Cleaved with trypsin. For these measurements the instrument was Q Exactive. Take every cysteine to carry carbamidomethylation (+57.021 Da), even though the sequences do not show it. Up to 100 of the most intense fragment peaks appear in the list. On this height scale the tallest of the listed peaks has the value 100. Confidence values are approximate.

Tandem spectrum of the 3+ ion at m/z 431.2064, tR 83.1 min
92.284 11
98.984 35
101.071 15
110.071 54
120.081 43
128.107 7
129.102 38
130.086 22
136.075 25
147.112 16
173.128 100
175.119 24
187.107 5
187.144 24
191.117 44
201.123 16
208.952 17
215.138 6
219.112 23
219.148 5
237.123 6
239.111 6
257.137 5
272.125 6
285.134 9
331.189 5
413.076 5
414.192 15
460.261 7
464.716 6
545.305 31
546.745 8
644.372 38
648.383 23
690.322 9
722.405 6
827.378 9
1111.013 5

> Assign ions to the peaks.
y1 +R 175.119
y3 +WV 460.261
y5 +DD 690.322
y6 +H 827.378
y6(2+) 414.192
y7(2+) +T 464.716
b2 +TV 201.123
a2 173.128
immonium H 110.071
immonium Y 136.075

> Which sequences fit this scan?
1. TVYTHDDWVR	0.99

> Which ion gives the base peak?
The peak at m/z 173.128 is a2: the first 2 residues (TV), charge 1+, minus CO.

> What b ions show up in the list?
b2.

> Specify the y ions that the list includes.
y1, y3, y5, y6 and y7.